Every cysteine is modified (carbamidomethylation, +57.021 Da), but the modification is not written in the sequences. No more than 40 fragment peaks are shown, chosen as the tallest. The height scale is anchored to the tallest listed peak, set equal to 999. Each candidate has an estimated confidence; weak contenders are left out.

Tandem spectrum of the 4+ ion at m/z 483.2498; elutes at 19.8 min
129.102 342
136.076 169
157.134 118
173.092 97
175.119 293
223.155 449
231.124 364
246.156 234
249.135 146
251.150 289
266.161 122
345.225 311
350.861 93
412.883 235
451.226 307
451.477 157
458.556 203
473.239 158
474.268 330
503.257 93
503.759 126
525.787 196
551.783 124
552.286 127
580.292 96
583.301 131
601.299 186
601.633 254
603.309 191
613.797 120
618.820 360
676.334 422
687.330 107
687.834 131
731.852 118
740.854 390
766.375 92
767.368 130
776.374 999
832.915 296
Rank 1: KHIAEDADRKYEEVAR, 99%
Modifications: none
Monoisotopic mass: 1928.9704 Da
Precursor error: -0.2 ppm
Matched intensity: 74%
Source protein: Tropomyosin alpha-1 chain (TPM1, P09493)
Position in protein: 152-167
Organism: Homo sapiens
Stretches of unproven order: R9-K10
Peak annotations: {"imm(Y)": 136.08, "y1": 175.12, "int HI-CO": 223.16, "y2": 246.16, "b2-NH3": 249.14, "int HI": 251.15, "b2": 266.16, "y3": 345.23, "y8 3+": 350.86, "y10 3+": 412.88, "y11 3+": 451.23, "y4": 474.27, "y8 2+": 525.79, "y9 2+": 583.30, "y15 3+": 601.30, "y15 3+ M+1": 601.63, "y5": 603.31, "y10 2+": 618.82, "y11 2+": 676.33, "y12-H2O 2+": 731.85, "y12 2+": 740.85, "y6": 766.38, "y13-H2O 2+": 767.37, "y13 2+": 776.37, "y14 2+": 832.92}

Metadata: Species sampled: Homo sapiens. The sample: clinical group: histologically normal; time: fetal; material: heart; extract: basic reversed-phase peptide fractionation; method: basic reversed-phase fractionation, LTQ Orbitrap Elite; fraction: 01. Fragmented by HCD.